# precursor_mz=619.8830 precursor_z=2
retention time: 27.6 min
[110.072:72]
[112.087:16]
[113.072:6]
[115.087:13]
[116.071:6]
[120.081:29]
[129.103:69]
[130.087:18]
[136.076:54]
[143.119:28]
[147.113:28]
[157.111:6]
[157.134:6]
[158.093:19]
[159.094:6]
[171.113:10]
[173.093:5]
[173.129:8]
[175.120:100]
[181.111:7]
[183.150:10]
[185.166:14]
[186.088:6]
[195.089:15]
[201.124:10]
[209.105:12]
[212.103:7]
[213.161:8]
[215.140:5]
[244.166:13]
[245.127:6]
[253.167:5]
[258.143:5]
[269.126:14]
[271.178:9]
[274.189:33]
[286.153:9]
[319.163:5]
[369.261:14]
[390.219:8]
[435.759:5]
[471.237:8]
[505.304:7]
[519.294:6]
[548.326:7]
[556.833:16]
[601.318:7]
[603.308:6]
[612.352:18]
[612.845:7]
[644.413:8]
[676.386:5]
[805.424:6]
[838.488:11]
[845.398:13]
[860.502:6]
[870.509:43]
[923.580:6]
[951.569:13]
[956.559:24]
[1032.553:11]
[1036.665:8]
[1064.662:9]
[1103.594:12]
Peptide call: VLRPEGSVILR (99%)
Modified residues: none; Molecular formula: C55H99N17O15; Calculated monoisotopic mass: 1237.7507 Da
Annotation: Imm-R-NH3 (112.087) | y1-H2O (157.111) | y1-NH3 (158.093) | y1 (175.120) | a2 (185.166) | b2 (213.161) | y2-NH3 (271.178) | b3 (369.261) | y8(2+) (435.759) | y6 (644.413) | b8 (838.488) | y8 (870.509) | b9 (951.569) | a10 (1036.665) | b10 (1064.662)

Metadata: The peptides come from proteins digested with trypsin. Precursor fragmentation: HCD.